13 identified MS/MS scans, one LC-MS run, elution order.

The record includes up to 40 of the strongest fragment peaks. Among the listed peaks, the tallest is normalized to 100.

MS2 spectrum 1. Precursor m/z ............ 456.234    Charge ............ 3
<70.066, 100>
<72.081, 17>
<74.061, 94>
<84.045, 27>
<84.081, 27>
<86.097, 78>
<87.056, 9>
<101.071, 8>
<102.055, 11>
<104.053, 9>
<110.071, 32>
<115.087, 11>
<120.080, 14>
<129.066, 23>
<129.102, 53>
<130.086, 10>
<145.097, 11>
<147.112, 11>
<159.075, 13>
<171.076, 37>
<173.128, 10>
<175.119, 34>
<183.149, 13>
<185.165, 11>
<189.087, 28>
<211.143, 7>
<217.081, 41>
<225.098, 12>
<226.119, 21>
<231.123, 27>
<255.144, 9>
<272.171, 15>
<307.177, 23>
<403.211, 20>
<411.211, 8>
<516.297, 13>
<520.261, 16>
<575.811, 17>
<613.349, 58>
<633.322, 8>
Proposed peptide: TDASNKHPLMPR
Probability: 99%
Order not fixed by the main ion series: A3-H7
Annotation:
imm. P	70.066
a1	74.061
imm. L/I	86.097
y5	613.349
b2	217.081
y1	175.119
imm. H	110.071
a2	189.087
imm. K-NH3	84.081
y5^2+	307.177
y3	403.211
y10^2+	575.811
y2	272.171
AS internal	159.075
y4	516.297
PL-CO internal	183.149
y2-NH3	255.144
imm. N	87.056
imm. M	104.053
y11^2+	633.322
PL internal	211.143

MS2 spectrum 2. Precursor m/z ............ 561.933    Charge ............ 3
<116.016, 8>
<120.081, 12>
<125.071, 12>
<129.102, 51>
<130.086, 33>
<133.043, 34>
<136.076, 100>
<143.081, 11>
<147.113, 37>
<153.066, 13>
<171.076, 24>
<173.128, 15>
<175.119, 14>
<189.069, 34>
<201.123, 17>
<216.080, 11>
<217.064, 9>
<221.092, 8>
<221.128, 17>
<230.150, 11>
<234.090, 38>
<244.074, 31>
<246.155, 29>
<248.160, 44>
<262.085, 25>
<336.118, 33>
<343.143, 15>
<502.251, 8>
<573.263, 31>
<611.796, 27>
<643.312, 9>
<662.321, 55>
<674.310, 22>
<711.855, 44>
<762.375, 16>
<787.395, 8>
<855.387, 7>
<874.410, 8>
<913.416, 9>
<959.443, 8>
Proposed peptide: C(+57.02)TVTGGPRPDMTYTK
Probability: 99%
Order not fixed by the main ion series: G5-R8, P9-D10, M11-Y13
Annotation:
imm. Y	136.076
y12^2+	662.321
y1-H2O	129.102
y13^2+	711.855
y2	248.160
a2	234.090
y1	147.113
a1	133.043
y1-NH3	130.086
b2-H2O	244.074
y11^2+	611.796
b2	262.085
TV internal	201.123
y14^2+	762.375
b3-H2O	343.143
TV-CO internal	173.128
y2-H2O	230.150
y5	643.312
y7	855.387
Probable co-eluting peptide: YGDITPDDAR, 2+, precursor 561.75. Ions: y1 175.119, b2 221.092, y2 246.155, b3 336.118, y5 573.263, y6 674.310, y7 787.395, y9 959.443

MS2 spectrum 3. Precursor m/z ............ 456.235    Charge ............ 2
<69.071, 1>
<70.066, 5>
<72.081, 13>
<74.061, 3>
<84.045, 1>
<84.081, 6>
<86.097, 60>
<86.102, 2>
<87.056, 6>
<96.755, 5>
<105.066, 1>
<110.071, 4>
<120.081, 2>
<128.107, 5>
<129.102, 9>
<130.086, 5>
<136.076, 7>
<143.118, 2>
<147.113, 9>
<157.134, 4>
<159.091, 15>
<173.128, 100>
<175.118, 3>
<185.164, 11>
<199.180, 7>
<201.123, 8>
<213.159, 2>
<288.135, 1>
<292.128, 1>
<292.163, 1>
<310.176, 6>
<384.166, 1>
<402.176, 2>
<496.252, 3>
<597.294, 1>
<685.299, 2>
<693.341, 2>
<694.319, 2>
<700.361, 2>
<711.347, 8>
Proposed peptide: SINTWYK
Probability: 99%
Order not fixed by the main ion series: S1-I2
Annotation:
a2	173.128
imm. L/I	86.097
imm. W	159.091
y1	147.113
y1-H2O	129.102
y5	711.347
b2	201.123
imm. Y	136.076
imm. K-NH3	84.081
imm. N	87.056
y2	310.176
y1-NH3	130.086
y3	496.252
imm. T	74.061
y5-NH3	694.319
NTW internal	402.176
y5-H2O	693.341
TW internal	288.135
y4	597.294
NTW-H2O internal	384.166
y2-H2O	292.163

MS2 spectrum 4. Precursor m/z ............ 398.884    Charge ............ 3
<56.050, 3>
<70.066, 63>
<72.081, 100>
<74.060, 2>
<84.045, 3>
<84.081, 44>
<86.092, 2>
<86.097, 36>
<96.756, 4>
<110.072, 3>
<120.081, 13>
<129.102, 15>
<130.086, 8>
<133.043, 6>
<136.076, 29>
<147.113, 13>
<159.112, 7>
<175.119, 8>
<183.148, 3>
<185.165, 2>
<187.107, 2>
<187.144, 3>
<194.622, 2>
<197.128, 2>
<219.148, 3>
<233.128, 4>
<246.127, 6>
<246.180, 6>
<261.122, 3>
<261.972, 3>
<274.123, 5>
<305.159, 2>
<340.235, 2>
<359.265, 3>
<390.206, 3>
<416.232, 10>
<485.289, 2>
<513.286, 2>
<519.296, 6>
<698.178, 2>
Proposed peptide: KMGVPYC(+57.02)IVK
Probability: 99%
Order not fixed by the main ion series: K1-V4
Annotation:
imm. V	72.081
imm. P	70.066
imm. K-NH3	84.081
imm. L/I	86.097
imm. Y	136.076
y1-H2O	129.102
y1	147.113
b4	416.232
y1-NH3	130.086
imm. C(cam)	133.043
y2	246.180
C(+57.02)I-CO internal	246.127
y4	519.296
C(+57.02)I internal	274.123
PY-CO internal	233.128
y3	359.265
PY internal	261.122
y6^2+	390.206
y1^2+	74.060
VP internal	197.128
a5	485.289
b5	513.286

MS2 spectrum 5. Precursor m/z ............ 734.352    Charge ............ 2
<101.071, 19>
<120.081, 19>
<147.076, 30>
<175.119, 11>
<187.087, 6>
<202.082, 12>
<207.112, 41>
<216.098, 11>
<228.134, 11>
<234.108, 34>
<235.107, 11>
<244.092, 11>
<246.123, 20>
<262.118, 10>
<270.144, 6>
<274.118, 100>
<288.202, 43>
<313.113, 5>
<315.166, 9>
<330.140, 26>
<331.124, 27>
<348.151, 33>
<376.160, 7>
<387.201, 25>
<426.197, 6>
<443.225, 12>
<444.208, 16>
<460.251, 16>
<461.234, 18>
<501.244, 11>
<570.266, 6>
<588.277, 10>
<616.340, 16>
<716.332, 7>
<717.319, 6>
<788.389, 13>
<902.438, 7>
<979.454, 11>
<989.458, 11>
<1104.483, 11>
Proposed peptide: FNNINYQVGENR
Probability: 90%
Order not fixed by the main ion series: F1-N2, N5-N11
Annotation:
imm. F	120.081
imm. Q	101.071
y8	979.454
y1	175.119
b2	262.118
b3	376.160
Probable co-eluting peptide: SFQDSNGDGVGDLR, 2+, precursor 733.83. Ions: b2 235.107, y2 288.202, y4 460.251, y6 616.340, y8 788.389, y9 902.438

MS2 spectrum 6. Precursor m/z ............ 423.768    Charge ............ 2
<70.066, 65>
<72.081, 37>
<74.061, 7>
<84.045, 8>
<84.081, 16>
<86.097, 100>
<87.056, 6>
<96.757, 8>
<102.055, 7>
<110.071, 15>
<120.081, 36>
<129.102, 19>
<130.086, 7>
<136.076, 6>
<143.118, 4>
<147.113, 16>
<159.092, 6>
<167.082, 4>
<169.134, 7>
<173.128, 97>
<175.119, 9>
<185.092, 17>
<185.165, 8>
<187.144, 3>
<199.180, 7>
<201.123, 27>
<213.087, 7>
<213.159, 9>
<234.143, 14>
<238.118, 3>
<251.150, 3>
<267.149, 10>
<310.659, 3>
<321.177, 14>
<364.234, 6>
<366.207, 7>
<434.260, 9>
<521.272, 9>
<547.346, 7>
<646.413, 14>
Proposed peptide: SIVLISSK
Probability: 99%
Order not fixed by the main ion series: S1-I2
Annotation:
imm. L/I	86.097
a2	173.128
imm. V	72.081
b2	201.123
y1-H2O	129.102
imm. K-NH3	84.081
y1	147.113
y3	321.177
y6	646.413
y2	234.143
y4	434.260
IV internal	213.159
IV-CO internal	185.165
y1-NH3	130.086
y5	547.346

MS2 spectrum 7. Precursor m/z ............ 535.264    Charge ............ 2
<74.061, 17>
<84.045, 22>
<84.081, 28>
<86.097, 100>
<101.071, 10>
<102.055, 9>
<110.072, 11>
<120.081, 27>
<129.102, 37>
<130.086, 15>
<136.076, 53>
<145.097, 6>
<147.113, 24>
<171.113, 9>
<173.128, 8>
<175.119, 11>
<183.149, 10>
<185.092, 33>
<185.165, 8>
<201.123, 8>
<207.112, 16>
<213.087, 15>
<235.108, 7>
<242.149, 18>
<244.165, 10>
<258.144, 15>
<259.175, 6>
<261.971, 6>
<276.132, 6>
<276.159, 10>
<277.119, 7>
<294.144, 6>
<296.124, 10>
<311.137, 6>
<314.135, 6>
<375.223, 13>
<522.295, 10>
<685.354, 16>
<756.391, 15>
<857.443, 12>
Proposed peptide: SVMTEFVEK
Probability: 99%
Order not fixed by the main ion series: S1-E5
Annotation:
y1-H2O	129.102
imm. K-NH3	84.081
imm. F	120.081
y1	147.113
imm. E-H2O	84.045
imm. T	74.061
y2-H2O	258.144
y1-NH3	130.086
y3	375.223
y2	276.159
y4	522.295
imm. E	102.055

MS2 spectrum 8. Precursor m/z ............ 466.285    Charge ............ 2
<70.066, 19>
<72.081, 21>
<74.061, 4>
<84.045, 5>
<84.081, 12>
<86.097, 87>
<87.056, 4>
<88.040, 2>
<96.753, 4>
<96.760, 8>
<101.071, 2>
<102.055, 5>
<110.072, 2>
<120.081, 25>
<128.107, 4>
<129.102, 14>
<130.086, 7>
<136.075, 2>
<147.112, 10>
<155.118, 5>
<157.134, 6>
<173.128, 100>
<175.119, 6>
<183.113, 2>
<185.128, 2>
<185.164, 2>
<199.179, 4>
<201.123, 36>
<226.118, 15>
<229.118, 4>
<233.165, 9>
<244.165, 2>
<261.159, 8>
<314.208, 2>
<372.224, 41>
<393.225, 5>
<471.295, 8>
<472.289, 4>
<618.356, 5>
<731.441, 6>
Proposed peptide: SILFVPQK
Probability: 99%
Order not fixed by the main ion series: S1-I2, P6-Q7
Annotation:
a2	173.128
imm. L/I	86.097
y3	372.224
b2	201.123
imm. F	120.081
imm. V	72.081
imm. P	70.066
PQ internal	226.118
y1-H2O	129.102
imm. K-NH3	84.081
y1	147.112
LF-CO internal	233.165
LF internal	261.159
y4	471.295
y1-NH3	130.086
y6	731.441
y5	618.356
imm. Q-NH3	84.045
imm. Q	101.071
b2-H2O	183.113
b3	314.208

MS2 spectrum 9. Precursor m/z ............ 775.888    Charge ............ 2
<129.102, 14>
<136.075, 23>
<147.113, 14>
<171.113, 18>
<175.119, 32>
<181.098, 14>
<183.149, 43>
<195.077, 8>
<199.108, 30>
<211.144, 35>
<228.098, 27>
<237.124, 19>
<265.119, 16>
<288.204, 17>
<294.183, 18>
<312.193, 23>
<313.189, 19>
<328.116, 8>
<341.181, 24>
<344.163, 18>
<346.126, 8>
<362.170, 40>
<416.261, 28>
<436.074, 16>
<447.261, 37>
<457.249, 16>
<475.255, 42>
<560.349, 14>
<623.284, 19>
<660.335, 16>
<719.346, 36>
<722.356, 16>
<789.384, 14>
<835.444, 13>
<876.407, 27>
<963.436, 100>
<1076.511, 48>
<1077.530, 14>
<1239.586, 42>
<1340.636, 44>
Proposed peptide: LPTYISSEEDLQR
Probability: 99%
Order not fixed by the main ion series: E9-D10, L11-Q12
Annotation:
y8	963.436
y9	1076.511
y11	1340.636
a2	183.149
y10	1239.586
b4	475.255
PTY internal	362.170
a4	447.261
y12^2+	719.346
b2	211.144
y1	175.119
PT internal	199.108
y3	416.261
y7	876.407
b3	312.193
imm. Y	136.075
TY-CO internal	237.124
PTY-H2O internal	344.163
b3-H2O	294.183
PT-CO internal	171.113
TY internal	265.119
y5	660.335
b4-H2O	457.249
PT-H2O internal	181.098
y6	789.384
SEE internal	346.126
SEE-H2O internal	328.116

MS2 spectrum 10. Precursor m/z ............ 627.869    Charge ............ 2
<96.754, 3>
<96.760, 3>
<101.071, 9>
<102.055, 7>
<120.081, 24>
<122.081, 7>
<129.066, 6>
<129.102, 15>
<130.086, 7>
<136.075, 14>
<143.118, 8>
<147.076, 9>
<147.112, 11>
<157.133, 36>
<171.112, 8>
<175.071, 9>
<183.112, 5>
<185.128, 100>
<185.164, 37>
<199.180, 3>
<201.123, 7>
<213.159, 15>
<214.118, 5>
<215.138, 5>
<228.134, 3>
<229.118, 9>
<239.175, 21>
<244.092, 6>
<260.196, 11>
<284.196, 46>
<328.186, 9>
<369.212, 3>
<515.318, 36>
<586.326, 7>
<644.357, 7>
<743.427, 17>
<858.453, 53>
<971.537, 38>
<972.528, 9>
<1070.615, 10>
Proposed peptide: IAVIDVEPSALK
Probability: 99%
Order not fixed by the main ion series: I1-A2, P8-A10
Annotation:
b2	185.128
y8	858.453
b3	284.196
y9	971.537
VI-CO internal	185.164
a2	157.133
y5	515.318
y7	743.427
VI internal	213.159
y1-H2O	129.102
y1	147.112
y2	260.196
y10	1070.615
ID internal	229.118
VID internal	328.186
AV-CO internal	143.118
AV internal	171.112
y1-NH3	130.086
imm. E	102.055
ID-CO internal	201.123
y6	644.357
PSAL internal	369.212

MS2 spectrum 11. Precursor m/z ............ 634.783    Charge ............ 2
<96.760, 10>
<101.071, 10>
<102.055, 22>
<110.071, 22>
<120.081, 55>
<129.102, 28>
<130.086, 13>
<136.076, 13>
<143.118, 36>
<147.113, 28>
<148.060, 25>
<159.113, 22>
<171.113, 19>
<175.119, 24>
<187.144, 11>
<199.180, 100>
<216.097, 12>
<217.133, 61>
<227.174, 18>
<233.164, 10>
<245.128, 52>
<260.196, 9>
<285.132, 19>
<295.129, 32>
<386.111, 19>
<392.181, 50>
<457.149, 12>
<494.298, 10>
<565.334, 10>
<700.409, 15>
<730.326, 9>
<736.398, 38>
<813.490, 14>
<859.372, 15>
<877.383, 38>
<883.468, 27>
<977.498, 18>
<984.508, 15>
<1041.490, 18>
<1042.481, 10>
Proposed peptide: HFNFTTEPFE
Probability: 90%
Order not fixed by the main ion series: H1-F2, N3-E7
Annotation:
imm. F	120.081
y3	392.181
b7	877.383
y2	295.129
y1	148.060
imm. H	110.071
imm. E	102.055
b2	285.132
b7-H2O	859.372
b6-H2O	730.326

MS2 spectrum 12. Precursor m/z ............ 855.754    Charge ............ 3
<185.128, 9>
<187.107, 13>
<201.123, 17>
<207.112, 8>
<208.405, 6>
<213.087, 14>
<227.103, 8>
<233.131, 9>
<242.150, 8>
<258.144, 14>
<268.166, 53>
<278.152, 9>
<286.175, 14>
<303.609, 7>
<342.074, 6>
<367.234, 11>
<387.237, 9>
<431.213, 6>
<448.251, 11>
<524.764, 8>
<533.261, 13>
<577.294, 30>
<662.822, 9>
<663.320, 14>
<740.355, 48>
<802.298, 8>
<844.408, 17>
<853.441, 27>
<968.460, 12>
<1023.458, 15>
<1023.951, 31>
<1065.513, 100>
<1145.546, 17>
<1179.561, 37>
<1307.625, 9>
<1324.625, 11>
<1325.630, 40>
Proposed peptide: ISLADTQDPFGLQNPDIYESVSR
Probability: 99%
Order not fixed by the main ion series: I1-S2, L3-D8, P9-G11, S20-R23
Annotation:
y9	1065.513
y6	740.355
y10	1179.561
y5	577.294
y7	853.441
b2	201.123
b8	844.408
b11	1145.546
DP internal	213.087
SV internal	187.107
y9^2+	533.261
y8	968.460
y4	448.251
b4-H2O	367.234
LA internal	185.128
y11	1307.625
LQ internal	242.150

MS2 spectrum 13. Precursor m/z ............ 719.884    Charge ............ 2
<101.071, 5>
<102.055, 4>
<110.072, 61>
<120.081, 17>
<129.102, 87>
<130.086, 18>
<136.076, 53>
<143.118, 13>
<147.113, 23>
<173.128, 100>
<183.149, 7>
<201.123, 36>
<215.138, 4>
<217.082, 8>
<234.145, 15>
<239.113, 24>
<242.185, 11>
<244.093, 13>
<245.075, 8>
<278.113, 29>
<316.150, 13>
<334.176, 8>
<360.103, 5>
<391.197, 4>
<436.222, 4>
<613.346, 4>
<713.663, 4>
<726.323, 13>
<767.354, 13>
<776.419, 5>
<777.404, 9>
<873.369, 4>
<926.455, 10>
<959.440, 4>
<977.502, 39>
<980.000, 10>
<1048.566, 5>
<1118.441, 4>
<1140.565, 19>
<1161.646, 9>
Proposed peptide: YNLASLGLMTDIK
Probability: 90%
Order not fixed by the main ion series: Y1-N2, A4-I12
Annotation:
y1-H2O	129.102
imm. Y	136.076
b2	278.113
y1	147.113
y1-NH3	130.086
y2-H2O	242.185
y11	1161.646
y10	1048.566
b3	391.197

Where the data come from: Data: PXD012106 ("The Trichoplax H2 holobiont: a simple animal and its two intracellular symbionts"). Taxonomy: Trichoplax sp. H2. Sample details: material: whole animals. Enzymatic digestion was performed using trypsin. Mass spectrometer: Q Exactive. Fragmentation method: HCD.